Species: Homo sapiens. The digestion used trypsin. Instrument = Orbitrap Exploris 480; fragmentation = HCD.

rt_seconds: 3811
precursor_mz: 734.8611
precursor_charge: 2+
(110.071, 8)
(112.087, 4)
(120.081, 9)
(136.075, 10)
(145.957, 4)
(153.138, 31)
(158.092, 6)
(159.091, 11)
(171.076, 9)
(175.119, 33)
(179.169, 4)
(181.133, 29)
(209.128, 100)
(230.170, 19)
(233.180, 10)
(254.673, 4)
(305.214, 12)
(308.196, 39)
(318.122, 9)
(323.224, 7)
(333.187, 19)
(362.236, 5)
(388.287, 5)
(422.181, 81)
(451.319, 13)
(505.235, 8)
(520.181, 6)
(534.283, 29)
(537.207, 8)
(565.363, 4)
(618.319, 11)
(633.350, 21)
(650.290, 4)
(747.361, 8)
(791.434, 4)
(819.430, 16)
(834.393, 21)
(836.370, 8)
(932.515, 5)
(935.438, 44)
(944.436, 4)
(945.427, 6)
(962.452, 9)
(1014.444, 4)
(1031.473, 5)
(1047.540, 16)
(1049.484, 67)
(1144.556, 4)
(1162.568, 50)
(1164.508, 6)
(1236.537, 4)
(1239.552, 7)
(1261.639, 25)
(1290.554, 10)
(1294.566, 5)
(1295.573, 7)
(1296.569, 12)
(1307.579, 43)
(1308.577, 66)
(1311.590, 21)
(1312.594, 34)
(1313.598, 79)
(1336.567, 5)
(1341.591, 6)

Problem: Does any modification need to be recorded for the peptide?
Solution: Yes - a TMTpro tag on the N-terminus and carbamidomethylation on C9.

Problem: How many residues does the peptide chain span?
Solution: It contains 10 residues.

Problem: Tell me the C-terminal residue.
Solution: Arginine (R).

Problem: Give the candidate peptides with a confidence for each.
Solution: (tmtpro)-GGDVWLDSC(cam)R, 99%

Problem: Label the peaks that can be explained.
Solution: imm. R-NH3 (112.09), y1-NH3+ (158.09), imm. W (159.09), y1+ (175.12), tag ion (305.21), y2-NH3+ (318.12), b1+ (362.24), y3+ (422.18), y4-NH3+ (520.18), b3+ (534.28), y4+ (537.21), b4+ (633.35), y5+ (650.29), a5+ (791.43), b5+ (819.43), y6+ (836.37), b6+ (932.52), y7+ (935.44), b7+ (1047.54)

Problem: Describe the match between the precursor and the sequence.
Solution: Since the calculated m/z is 734.8623, the error works out to -1.7 ppm.